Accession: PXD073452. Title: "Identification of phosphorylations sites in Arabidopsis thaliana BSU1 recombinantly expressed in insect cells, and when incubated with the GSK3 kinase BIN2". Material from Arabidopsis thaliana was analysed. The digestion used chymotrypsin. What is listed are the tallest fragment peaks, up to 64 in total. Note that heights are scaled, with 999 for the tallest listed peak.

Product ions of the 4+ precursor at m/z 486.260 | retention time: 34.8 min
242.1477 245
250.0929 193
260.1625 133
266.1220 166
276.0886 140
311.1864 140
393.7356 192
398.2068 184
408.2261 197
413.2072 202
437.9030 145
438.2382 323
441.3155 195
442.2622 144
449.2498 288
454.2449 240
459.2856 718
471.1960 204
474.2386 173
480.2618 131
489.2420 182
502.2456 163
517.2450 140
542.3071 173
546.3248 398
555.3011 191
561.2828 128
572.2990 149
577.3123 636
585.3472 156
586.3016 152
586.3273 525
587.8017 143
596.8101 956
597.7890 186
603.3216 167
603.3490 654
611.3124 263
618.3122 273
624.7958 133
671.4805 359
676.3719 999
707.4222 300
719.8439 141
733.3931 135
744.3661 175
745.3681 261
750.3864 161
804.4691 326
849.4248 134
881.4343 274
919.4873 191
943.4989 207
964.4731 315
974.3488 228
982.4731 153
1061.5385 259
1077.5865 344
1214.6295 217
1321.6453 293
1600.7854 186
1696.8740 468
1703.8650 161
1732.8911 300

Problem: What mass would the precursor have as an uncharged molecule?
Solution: It comes to 1941.011 Da, via (m/z − 1.00728) × 4.

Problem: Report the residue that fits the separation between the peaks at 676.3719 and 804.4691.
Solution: Difference 128.0972, in line with lysine (K) (residue mass 128.0950).

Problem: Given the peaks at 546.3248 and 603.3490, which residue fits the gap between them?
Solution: The gap is 57.0242, which matches glycine (G), residue mass 57.0215.

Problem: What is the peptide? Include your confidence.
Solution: PLTHQVKIC(cam)DFGSAKQL
How sure: 0.99
Not ruled out: none

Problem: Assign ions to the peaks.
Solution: 242.1477: y2-H2O+ | 260.1625: y2+ | 266.1220: HQ internal | 393.7356: b7-H2O++ | 398.2068: b10+++ | 442.2622: y4-NH3+ | 449.2498: b4+ | 459.2856: y4+ | 517.2450: KIC(cam)D internal | 546.3248: y5+ | 577.3123: b5+ | 586.3273: y6-NH3+ | 587.8017: b10-H2O++ | 596.8101: b10++ | 603.3490: y6+ | 676.3719: b6+ | 733.3931: y7-NH3+ | 804.4691: b7+ | 1077.5865: b9+

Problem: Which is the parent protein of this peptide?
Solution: Shaggy-related protein kinase eta (ASK7, Q39011), residues 175 to 191 (other genes whose proteins hold it: 3).

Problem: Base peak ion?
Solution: The peak at m/z 676.3719 belongs to b6+, i.e. the first 6 residues (PLTHQV), charge 1+.

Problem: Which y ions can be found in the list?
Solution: y2, y4, y5 and y6.

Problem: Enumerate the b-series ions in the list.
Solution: b4, b5, b6, b7, b9 and b10.